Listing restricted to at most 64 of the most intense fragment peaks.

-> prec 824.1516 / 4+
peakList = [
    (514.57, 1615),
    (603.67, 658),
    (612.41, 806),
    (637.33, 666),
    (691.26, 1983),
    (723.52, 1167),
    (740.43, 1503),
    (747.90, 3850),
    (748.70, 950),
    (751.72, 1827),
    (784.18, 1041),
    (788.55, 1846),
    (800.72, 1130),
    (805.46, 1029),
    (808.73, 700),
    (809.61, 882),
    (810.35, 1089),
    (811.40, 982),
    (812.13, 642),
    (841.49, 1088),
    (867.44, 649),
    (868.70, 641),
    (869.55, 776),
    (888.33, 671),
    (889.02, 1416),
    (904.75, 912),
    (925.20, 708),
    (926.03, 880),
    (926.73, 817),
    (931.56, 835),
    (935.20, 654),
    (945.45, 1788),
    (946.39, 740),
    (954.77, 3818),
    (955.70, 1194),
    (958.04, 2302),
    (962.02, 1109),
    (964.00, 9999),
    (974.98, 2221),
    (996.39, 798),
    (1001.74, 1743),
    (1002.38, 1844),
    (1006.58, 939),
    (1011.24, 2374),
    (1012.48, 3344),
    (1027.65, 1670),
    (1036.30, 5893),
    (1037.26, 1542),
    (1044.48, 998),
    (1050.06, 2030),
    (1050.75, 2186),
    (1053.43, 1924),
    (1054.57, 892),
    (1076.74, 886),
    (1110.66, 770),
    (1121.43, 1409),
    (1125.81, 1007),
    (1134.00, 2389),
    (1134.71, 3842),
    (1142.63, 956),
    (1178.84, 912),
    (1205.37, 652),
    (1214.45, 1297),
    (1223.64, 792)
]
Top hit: SGFNPQHVADGLYGNHLNVMDWTTHELIK, confident
PTMs: none | Chemical formula: C147H217N41O44S | Calculated mass: 3292.5724 Da | Precursor error: +1.5 ppm | Share of listed intensity explained: 44% | Protein's organism: Magallana gigas | Order not fixed by the main ion series: S1-G2, F3-V8, N15-L17, N18-V19, T24-L27, I28-K29
Assignments:
ion	m/z
b12^2+	612.41
y10^2+	637.33
y17^3+	691.26
y6	740.43
y19^3+	747.90
y7	841.49
b8	867.44
b17^2+	904.75
y15^2+	926.03
y16^2+	954.77
b19^2+	1011.24
b27^3+	1012.48
y8	1027.65
y17^2+	1036.30
y27^3+	1050.75
b10	1053.43
b10 M+1	1054.57
b20^2+	1076.74
b11	1110.66
y19^2+	1121.43
b21^2+	1134.00
y9	1142.63
y20^2+	1178.84
y21^2+	1214.45
b12	1223.64

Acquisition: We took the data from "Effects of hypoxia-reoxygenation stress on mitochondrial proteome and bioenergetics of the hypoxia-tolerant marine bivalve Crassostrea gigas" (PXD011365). The sample was taken from Magallana gigas. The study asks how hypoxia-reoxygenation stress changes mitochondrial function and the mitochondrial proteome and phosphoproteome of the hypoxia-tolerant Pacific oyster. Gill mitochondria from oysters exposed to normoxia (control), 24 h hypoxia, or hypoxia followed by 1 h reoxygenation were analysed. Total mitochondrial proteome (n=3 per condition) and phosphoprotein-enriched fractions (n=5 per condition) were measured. Gill mitochondria isolated; total proteins separated by 1D PAGE and in-gel trypsin digested (LTQ Orbitrap Classic), or phosphoproteins enriched with Pro-Q Diamond, short 1D PAGE cleanup, in-gel digestion, StageTips; C18 nanoLC, data-dependent CID MS/MS on LTQ Orbitrap Velos. Experimental condition: material: gill mitochondria. Proteolytic enzyme: trypsin. Fragmentation used: CID. The fragment scans are low resolution (about ±0.5 m/z).